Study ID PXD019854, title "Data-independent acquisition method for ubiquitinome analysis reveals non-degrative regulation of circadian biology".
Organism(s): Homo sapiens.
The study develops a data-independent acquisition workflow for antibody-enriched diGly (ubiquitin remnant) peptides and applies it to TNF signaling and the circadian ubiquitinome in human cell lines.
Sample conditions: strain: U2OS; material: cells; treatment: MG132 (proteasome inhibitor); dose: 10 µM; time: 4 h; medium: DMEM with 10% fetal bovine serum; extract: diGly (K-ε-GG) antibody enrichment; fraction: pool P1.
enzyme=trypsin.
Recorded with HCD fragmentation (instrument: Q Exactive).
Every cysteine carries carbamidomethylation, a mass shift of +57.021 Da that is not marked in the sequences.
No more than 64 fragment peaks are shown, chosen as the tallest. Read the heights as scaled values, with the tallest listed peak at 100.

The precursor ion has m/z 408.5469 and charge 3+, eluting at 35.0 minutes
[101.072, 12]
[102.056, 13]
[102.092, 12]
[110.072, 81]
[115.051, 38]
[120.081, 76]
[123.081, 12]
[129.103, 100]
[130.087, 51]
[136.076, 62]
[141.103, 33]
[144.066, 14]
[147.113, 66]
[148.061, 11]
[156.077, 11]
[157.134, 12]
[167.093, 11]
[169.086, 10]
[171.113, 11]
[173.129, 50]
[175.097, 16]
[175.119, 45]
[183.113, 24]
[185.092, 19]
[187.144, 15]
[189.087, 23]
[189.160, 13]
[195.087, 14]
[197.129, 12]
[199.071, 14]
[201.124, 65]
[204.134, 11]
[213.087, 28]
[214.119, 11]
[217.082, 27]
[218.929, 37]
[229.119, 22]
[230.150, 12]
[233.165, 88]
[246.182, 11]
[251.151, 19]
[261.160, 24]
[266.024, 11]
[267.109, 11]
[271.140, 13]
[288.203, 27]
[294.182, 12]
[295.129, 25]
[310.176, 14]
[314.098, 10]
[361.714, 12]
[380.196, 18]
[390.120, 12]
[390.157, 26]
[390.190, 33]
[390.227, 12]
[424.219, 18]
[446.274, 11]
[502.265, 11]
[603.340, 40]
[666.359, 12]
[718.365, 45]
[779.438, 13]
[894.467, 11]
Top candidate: LDTDLK(gg)NYK
Confidence: high, 99%
Mods: a diglycine remnant of ubiquitin on K6
Calculated mass: 1222.6194 Da
Precursor error: -0.4 ppm
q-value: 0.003
Species: Homo sapiens
Fragment assignments:
* 129.103 = y1-H2O
* 130.087 = y1-NH3
* 136.076 = immonium Y
* 147.113 = y1
* 201.124 = a2
* 229.119 = b2
* 310.176 = y2
* 390.227 = y5^2
* 424.219 = y3
* 666.359 = y4
* 779.438 = y5
* 894.467 = y6